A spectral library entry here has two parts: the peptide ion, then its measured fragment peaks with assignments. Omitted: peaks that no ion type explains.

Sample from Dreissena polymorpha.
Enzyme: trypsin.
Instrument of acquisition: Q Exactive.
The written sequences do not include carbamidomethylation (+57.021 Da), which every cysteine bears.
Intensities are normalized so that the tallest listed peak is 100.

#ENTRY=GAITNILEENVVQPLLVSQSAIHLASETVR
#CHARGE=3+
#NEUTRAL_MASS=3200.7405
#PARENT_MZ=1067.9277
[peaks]
(228.13 13) [internal NI];
(242.15 13) [b3];
(324.23 14) [internal PLL];
(329.18 18) [internal ITN];
(343.20 11) [b4];
(439.23 14) [b5-18];
(440.21 26) [b5-17];
(457.24 18) [b5];
(553.30 36) [b6-17];
(570.33 28) [b6];
(591.31 14) [y5];
(662.35 26) [y6];
(775.43 19) [y7];
(911.02 52) [y17^2];
(912.49 51) [y8];
(966.04 17) [y18-18^2];
(966.54 32) [y18-17^2];
(975.05 13) [y18^2];
(1024.58 20) [y19^2];
(1025.58 28) [y9];
(1096.61 15) [y10];
(1183.64 31) [y11];
(1311.70 17) [y12];
(1316.72 15) [y24^2];
(1398.73 71) [y13];
(1497.80 55) [y14];
(1610.89 22) [y15];
(1821.04 100) [y17];
(1949.09 23) [y18]
Confidence in the match: 90%

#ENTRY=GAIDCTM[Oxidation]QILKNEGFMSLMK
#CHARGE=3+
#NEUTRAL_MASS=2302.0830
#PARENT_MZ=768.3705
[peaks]
(242.15 37) [b3];
(278.15 58) [y2];
(391.24 28) [y3];
(478.27 44) [y4];
(609.31 25) [y5];
(813.40 53) [y7];
(942.45 63) [y8];
(999.48 43) [y17-64^2];
(1031.48 45) [y17^2];
(1056.49 100) [y9];
(1184.58 50) [y10];
(1297.67 56) [y11]
Confidence in the match: 99%

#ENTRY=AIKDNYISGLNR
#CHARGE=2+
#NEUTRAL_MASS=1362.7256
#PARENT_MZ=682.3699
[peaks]
(101.11 3) [imm K];
(136.08 16) [imm Y];
(157.13 55) [a2];
(175.12 30) [y1];
(185.13 11) [b2];
(228.13 4) [internal LN];
(242.19 8) [internal IK];
(244.13 12) [internal KD];
(272.13 9) [y2-17];
(289.16 6) [y2];
(358.17 7) [internal KDN];
(393.14 4) [internal DNY];
(428.25 12) [b4];
(459.27 15) [y4];
(546.30 65) [y5];
(581.80 11) [y10-17^2];
(590.31 55) [y10^2];
(659.38 55) [y6];
(673.86 7) [precursor-17^2];
(822.45 33) [y7];
(919.46 4) [y8-17];
(936.49 55) [y8];
(1034.49 9) [y9-17];
(1051.52 100) [y9];
(1162.59 12) [y10-17];
(1179.61 34) [y10]
Confidence in the match: 99%

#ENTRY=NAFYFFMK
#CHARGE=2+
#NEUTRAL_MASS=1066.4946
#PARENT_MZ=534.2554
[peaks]
(84.08 32) [imm K-17];
(87.06 19) [a1];
(104.05 5) [imm M];
(120.08 100) [imm F];
(129.10 38) [y1-18];
(130.09 24) [y1-17];
(136.08 38) [imm Y];
(147.11 34) [y1];
(158.09 80) [a2];
(186.09 30) [b2];
(267.15 5) [internal FF-28];
(278.15 32) [y2];
(283.14 22) [internal FY-28];
(295.14 6) [internal FF];
(311.14 46) [internal FY];
(315.15 4) [b3-18];
(316.13 4) [b3-17];
(333.16 6) [b3];
(425.22 32) [y3];
(458.21 31) [internal FYF];
(572.29 27) [y4];
(735.35 29) [y5];
(882.42 16) [y6]
Confidence in the match: 99%

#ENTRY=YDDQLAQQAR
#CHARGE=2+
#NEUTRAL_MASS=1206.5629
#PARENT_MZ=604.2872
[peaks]
(84.04 7) [imm Q-17];
(86.10 24) [imm L/I];
(88.04 8) [imm D];
(101.07 7) [imm Q];
(136.08 100) [imm Y];
(175.12 31) [y1];
(244.09 10) [internal DQ];
(246.16 8) [y2];
(251.10 10) [a2];
(279.10 14) [b2];
(374.21 7) [y3];
(394.12 12) [b3];
(502.28 12) [y4];
(573.31 41) [y5];
(686.39 22) [y6];
(814.45 8) [y7];
(929.49 14) [y8];
(1044.49 8) [y9]
Confidence in the match: 99%